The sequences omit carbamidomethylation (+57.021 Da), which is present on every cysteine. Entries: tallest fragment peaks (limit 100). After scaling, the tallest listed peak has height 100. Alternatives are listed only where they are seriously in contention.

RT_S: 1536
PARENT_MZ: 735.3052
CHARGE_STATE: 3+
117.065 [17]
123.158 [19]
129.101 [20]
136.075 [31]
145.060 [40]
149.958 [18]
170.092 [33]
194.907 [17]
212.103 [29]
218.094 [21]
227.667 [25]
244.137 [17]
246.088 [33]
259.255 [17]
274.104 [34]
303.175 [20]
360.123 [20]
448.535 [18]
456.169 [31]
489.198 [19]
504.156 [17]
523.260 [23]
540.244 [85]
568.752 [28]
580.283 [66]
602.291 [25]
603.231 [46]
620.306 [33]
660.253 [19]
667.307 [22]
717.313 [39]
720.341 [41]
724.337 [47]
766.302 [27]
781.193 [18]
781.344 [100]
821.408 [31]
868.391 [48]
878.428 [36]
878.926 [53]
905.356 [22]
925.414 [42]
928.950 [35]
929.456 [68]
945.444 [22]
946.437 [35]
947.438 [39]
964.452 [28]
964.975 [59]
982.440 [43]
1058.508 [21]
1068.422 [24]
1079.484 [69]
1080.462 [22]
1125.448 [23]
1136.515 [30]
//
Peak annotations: 303.175 y(3) +GGR(me), 523.260 y(5) +GY, 580.283 y(6) +G, 667.307 y(7) +S, 724.337 y(8) +G, 781.344 y(9) +G, 868.391 y(10) +S, 925.414 y(11) +G, 982.440 y(12) +G, 1079.484 y(13) +P, 540.244 y(13)^2+, 1136.515 y(14) +G, 568.752 y(14)^2+, 246.088 b(2) +NM, 905.356 b(10), 1068.422 b(11) +Y, 1125.448 b(12) +G, 603.231 b(6)-NH3, 660.253 b(7)-NH3, 218.094 a(2), 117.065 internal GS-CO, 145.060 internal GS, 212.103 internal GGP, 136.075 imm(Y)
Peptide call: NMGGPYGGGNYGPGGSGGSGGYGGR(me) (85%)
Modifications: methylation on R25
Formula: C91H130N30O33S
Theoretical neutral mass: 2202.9137 Da
Precursor error: -9.0 ppm
Share of listed intensity explained: 50%
Protein match: Heterogeneous nuclear ribonucleoproteins A2/B1 (HNRNPA2B1, P22626)

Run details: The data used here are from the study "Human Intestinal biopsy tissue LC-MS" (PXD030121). The material is from Homo sapiens. Recorded for this sample: material: colon biopsy tissue; clinical group: severe ulcerative colitis; treatment: none (no infliximab history). Protease used: trypsin. MS instrument: Orbitrap Exploris 480 | fragmentation: HCD.